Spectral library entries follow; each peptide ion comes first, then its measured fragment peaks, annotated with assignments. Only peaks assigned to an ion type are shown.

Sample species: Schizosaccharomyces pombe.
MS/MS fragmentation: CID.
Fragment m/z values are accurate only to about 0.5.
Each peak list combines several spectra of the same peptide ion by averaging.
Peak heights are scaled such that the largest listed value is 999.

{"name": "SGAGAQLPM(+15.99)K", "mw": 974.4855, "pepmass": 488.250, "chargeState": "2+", "mzs": [145.10,147.10,198.00,216.10,273.20,294.10,326.20,344.20,391.20,392.20,416.20,454.20,472.30,504.30,505.40,567.30,585.30,586.40,614.30,615.30,632.30,633.40,703.30,704.40,760.30,761.40,829.30,830.30,831.40], "intensities": [30,35,43,89,52,42,240,204,999,132,398,233,170,453,71,344,374,48,35,78,618,128,202,63,572,153,176,46,50], "assignment": ["b2+","y1+","b3-H2O+","b3+","b4+","y2+","b5-H2O+","b5+","y3+","y3+ iso1","y8++","b6-H2O+","b6+","y4+","y4+ iso1","b7-H2O+","b7+","b7+ iso1","y5-H2O+","y5-NH3+","y5+","y5+ iso1","y6+","y6+ iso1","y7+","y7+ iso1","b9+","b9+ iso1","y8+"]}
Posterior probability: 99%

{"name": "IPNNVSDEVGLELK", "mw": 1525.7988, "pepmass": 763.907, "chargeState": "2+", "mzs": [371.20,521.40,559.40,658.40,707.60,722.20,740.30,769.40,787.40,788.50,902.40,903.50,989.40,990.40,1025.60,1088.60,1089.50,1202.50,1203.60,1250.60,1267.50,1316.60,1317.60], "intensities": [68,70,198,167,936,82,151,64,185,63,209,65,999,378,69,226,94,128,72,75,120,160,88], "assignment": ["y3-H2O+","b5-NH3+","y5+","y6+","y13++","b7-H2O+","b7+","y7-H2O+","y7+","y7+ iso1","y8+","y8+ iso1","y9+","y9+ iso1","b10+","y10+","y10+ iso1","y11+","y11+ iso1","b12-NH3+","b12+","y12+","y12+ iso1"]}
Posterior probability: 99%